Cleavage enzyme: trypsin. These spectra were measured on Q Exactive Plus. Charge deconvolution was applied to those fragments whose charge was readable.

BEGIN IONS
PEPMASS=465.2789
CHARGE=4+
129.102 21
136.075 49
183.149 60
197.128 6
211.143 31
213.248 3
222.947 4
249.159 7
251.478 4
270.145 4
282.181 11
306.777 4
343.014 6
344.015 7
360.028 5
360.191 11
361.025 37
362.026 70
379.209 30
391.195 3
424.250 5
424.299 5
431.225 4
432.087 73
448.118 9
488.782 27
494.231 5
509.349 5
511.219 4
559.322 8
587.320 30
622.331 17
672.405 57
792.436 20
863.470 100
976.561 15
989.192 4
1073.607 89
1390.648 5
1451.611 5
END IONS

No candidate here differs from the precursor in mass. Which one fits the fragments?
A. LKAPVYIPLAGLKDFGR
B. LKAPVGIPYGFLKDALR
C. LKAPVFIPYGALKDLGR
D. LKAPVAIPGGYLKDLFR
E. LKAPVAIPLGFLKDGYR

A = LKAPVYIPLAGLKDFGR.

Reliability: secure
Fragment ions: y8 863.47, y10 1073.61, int IP-CO 183.15, b6 672.41, imm Y 136.08, int IP 211.14, y3 379.21, y9^2 488.78, y7 792.44, y5 622.33, y9 976.56, int PLA 282.18, int PVY 360.19, b4-NH3^2 197.13, y4 494.23, b5 509.35, int APVY 431.23, int KDF 391.20